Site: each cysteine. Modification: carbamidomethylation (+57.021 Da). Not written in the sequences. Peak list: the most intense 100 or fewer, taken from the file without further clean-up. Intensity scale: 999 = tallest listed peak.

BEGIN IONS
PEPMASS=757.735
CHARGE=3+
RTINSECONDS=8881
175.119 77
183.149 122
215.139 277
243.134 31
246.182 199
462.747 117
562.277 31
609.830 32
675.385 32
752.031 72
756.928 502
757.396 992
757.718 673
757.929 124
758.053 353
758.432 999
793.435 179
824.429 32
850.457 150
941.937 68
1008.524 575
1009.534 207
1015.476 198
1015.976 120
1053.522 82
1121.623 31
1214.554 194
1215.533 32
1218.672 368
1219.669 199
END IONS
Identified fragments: 175.119 y1, 793.435 y6, 850.457 y7, 1008.524 y9, 1121.623 y10, 1218.672 y11, 609.830 y11 2+, 1053.522 b10, 1009.534 y9 isotope, 1219.669 y11 isotope
First choice: AGTPEKLNNQPIGTGPFVFQR
Assignment confidence: 90%
Calculated monoisotopic mass: 2270.1808 Da
Matched intensity: 27%
Backbone bonds with an ion: 6 of 20
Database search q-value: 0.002
Source protein: Periplasmic dipeptide transport protein (dppA-IV, Q88C98)
Position in protein: 190-210
Taxon: Pseudomonas putida
Observed mass: 2270.183 Da
Order taken from the database: A1-Q10, G13-T14, P16-Q20

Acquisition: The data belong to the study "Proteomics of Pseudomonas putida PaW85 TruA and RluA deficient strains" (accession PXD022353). The sample is from Pseudomonas putida KT2440. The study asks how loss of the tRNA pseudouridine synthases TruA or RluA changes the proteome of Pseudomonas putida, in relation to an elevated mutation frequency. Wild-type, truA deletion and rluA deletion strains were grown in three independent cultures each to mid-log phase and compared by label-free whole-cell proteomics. Recorded for this sample: strain: PaW85 (KT2440 isogenic); material: whole cells; genotype: truA deletion; medium: M9 glucose + casamino acids; time: mid-log phase. Proteins were digested with trypsin. Data acquired on LTQ Orbitrap XL.